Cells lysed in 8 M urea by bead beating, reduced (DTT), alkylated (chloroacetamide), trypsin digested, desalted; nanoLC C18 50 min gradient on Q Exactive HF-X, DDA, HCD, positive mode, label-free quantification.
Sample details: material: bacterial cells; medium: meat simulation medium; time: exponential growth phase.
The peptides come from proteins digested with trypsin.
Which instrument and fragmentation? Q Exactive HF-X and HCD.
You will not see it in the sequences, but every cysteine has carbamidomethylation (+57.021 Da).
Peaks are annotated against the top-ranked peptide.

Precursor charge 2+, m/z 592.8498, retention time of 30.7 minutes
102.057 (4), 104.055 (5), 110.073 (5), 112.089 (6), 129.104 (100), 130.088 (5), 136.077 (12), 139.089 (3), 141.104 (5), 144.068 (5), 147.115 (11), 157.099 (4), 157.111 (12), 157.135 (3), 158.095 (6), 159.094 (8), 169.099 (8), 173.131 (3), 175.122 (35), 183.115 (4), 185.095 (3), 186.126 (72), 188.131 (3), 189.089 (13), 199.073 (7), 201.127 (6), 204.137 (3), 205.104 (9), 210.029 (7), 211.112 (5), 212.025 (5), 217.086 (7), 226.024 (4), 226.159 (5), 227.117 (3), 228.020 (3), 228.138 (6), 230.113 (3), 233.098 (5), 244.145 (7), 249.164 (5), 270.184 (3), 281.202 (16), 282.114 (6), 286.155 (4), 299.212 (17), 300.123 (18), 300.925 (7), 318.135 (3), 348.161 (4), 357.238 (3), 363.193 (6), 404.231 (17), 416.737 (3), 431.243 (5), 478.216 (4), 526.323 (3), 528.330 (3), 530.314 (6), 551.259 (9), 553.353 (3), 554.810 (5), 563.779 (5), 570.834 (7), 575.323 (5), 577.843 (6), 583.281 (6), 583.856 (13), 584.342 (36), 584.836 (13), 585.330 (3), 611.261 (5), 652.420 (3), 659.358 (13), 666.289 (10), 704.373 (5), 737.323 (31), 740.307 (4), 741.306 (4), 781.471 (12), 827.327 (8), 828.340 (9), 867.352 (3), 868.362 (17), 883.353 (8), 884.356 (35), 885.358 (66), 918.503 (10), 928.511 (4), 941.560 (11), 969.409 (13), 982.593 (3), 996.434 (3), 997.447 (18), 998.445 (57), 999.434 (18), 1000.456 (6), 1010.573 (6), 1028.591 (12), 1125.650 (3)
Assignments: parent-NH3++ at 584.342, y1 at 175.122, y4 at 404.231, b7 at 781.471, y1-H2O at 157.111, y10 at 1028.591, y9 at 941.560, b2 at 244.145, y1-NH3 at 158.095, b10 at 1010.573, imm(R-NH3) at 112.089, imm(E) at 102.057, y3-NH3 at 286.155, b2-NH3 at 227.117, b6 at 652.420, b5 at 553.353
Peptide: RSPVIVETGAR - 0.90
Elemental formula: C50H89N17O16 | Monoisotopic mass: 1183.6673 Da | Mass error: +15.0 ppm | Bond coverage: 6 of 10 | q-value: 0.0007 | From protein: Probable septum site-determining protein MinC (minC, A0A291KD65) | Protein positions: 51-61 | Neutral mass: 1183.685 Da
Apparently also in the isolation window: DTTMADGMSEK (2+), giving y1 at 147.115, b2 at 217.086, b3 at 318.135, y3 at 363.193, y5 at 551.259, y6 at 666.289, y7 at 737.323, y8 at 868.362